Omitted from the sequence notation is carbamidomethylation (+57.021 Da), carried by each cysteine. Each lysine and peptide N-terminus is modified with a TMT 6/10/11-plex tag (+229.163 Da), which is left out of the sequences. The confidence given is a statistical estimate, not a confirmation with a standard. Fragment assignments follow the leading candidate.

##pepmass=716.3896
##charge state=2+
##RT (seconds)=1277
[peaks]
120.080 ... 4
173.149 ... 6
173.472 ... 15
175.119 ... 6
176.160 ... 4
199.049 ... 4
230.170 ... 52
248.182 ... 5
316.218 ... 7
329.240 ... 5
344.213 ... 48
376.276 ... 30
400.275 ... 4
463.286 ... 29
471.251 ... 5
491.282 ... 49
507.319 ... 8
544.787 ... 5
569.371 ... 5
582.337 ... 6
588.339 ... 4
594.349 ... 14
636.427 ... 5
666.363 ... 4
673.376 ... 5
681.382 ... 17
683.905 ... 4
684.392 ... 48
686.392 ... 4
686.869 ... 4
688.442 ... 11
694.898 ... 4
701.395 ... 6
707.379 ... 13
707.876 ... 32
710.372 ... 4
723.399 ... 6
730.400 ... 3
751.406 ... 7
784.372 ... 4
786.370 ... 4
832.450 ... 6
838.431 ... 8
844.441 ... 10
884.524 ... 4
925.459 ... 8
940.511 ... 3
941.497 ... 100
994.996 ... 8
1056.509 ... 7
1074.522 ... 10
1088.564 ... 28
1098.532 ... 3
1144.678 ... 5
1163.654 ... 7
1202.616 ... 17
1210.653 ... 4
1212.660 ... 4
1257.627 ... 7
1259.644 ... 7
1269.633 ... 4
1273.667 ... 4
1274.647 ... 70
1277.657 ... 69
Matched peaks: 376.28 y1 +K; 507.32 y2 +M; 594.35 y3 +S; 681.38 y4 +S; 844.44 y5 +Y; 941.50 y6 +P; 471.25 y6 2+; 1088.56 y7 +F; 544.79 y7 2+; 344.21 b1 +N; 491.28 b2 +F; 588.34 b3 +P; 751.41 b4 +Y; 838.43 b5 +S; 925.46 b6 +S; 1056.51 b7 +M; 316.22 a1; 463.29 a2; 723.40 a4; 707.38 prec-H2O 2+; 707.88 prec-NH3 2+; 120.08 imm F; 230.17 whole tag
Hits:
1. NFPYSSMK [firm, 99%]
Calculated monoisotopic mass: 1430.7634 Da
Precursor mass error: +0.9 ppm
Intensity explained: 55%
Bonds covered: 7 of 7
Source protein: aspartate-semialdehyde dehydrogenase (CHLRE_09g389689v5, A8J173)
Organism: Chlamydomonas reinhardtii
Measured neutral mass: 1430.765 Da
Stretches of unproven order: none

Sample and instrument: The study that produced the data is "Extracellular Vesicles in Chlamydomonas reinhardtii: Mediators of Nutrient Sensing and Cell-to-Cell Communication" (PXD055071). The sample was sourced from Chlamydomonas reinhardtii. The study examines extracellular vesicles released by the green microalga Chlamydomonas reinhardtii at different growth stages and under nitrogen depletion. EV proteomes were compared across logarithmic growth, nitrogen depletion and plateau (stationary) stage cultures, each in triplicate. Sample details: material: extracellular vesicles from culture medium. Digestion enzyme: trypsin. Spectra were acquired by HCD fragmentation; the instrument was Orbitrap Fusion.